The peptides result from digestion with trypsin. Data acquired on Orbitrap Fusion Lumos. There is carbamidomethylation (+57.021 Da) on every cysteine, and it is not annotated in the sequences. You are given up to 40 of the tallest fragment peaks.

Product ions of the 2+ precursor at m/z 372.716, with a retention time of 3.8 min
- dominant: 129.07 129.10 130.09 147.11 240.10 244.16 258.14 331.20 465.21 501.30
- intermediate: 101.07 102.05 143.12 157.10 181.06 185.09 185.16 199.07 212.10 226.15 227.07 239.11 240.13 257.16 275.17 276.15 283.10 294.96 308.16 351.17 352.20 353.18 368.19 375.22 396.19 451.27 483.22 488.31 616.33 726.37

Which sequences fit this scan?
KDAVSPK (very likely)

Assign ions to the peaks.
129.10 (y(1)-18) | 130.09 (y(1)-17) | 147.11 (y(1)) | 226.15 (y(2)-18) | 240.13 (internal-AVS-18) | 244.16 (y(2)) | 258.14 (internal-AVS) | 331.20 (y(3)) | 501.30 (y(5)) | 616.33 (y(6))

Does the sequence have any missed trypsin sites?
Uncut after K1; total 1.

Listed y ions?
y1, y2, y3, y5 and y6.

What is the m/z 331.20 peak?
m/z 331.20 = y(3); the last 3 residues (SPK), charge 1+.